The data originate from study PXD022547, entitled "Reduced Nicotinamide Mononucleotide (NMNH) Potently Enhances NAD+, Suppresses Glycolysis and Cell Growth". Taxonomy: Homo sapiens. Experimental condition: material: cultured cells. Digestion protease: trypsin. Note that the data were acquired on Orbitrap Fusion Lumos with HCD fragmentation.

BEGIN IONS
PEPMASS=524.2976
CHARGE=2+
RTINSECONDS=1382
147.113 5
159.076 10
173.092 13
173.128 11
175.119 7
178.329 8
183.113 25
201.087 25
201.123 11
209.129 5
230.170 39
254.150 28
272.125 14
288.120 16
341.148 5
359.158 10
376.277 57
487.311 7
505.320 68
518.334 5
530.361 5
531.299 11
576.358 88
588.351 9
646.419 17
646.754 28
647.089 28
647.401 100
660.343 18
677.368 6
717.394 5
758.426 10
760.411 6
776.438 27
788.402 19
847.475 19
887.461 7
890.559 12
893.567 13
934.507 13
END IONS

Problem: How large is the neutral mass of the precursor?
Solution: 1046.581 Da, found by subtracting 1.00728 from the m/z and multiplying the difference by 2.

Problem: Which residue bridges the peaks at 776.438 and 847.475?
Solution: Spacing 71.037 -> alanine (A), residue mass 71.037.

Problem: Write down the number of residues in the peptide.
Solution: The peptide has 8 residues.

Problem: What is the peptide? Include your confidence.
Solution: LSAEAAEK[+229.1629]
Match confidence: near certain, 99%

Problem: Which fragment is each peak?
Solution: y(1)+ 376.28, y(2)+ 505.32, y(3)+ 576.36, y(4)+ 647.40, y(5)+ 776.44, y(6)+ 847.48, y(7)+ 934.51, b(2)+ 201.12, y(2)-H2O+ 487.31, y(5)-H2O+ 758.43, b(2)-H2O+ 183.11, b(3)-H2O+ 254.15, a(2)+ 173.13, int(SA) 159.08, int(AE-CO) 173.09, int(AE) 201.09, int(AEA) 272.13, int(SAE) 288.12, int(SAEA) 359.16, tag ion 230.17

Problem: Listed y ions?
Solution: y1, y2, y3, y4, y5, y6 and y7.

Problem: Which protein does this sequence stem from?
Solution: DNA replication licensing factor MCM5 (MCM5, P33992), residues 574 to 581.

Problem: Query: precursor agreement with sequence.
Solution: The computed m/z is 524.2978; the error is therefore -0.4 ppm.

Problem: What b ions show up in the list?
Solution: b2.